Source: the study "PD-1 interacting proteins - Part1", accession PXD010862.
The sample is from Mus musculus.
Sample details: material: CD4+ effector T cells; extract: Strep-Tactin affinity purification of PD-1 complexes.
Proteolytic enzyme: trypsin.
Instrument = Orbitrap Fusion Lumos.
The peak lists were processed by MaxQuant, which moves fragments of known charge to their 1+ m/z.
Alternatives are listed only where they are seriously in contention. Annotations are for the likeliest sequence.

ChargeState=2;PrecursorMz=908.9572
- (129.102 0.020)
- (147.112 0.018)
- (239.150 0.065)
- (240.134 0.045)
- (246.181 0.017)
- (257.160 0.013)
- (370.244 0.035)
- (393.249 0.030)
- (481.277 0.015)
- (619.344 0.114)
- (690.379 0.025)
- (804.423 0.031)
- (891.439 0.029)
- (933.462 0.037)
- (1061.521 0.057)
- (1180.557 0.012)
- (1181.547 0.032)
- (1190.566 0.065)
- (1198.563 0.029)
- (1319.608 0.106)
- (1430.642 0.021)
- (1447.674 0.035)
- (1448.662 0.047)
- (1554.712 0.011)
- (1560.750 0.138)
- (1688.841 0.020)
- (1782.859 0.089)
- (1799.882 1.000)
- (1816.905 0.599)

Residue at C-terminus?
Lysine, i.e. K.

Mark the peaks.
{"129.102": "y(1)-H2O", "147.112": "y(1)", "239.150": "b(2)-H2O", "240.134": "b(2)-NH3", "246.181": "y(2)", "257.160": "b(2)", "370.244": "b(3)", "393.249": "y(3)", "481.277": "b(4)-NH3", "619.344": "y(5)", "690.379": "y(6)", "804.423": "y(7)", "933.462": "y(8)", "1061.521": "y(9)", "1180.557": "b(10)-H2O", "1181.547": "b(10)-NH3", "1190.566": "y(10)", "1198.563": "b(10)", "1319.608": "y(11)", "1430.642": "y(12)-NH3", "1447.674": "y(12)", "1554.712": "b(13)-NH3", "1560.750": "y(13)", "1688.841": "y(14)", "1816.905": "precursor"}

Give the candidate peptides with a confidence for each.
QKLQEEQENAPEFVK, 99%

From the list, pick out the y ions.
y1, y2, y3, y5, y6, y7, y8, y9, y10, y11, y12, y13 and y14.

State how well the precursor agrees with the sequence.
That is an error of -0.2 ppm, since the calculated m/z is 908.9574.

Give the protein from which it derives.
Protein FAM107B (Fam107b, Q3TGF2), residues 99 to 113.

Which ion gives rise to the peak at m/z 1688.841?
m/z 1688.841: y(14), the last 14 residues (KLQEEQENAPEFVK), charge 1+.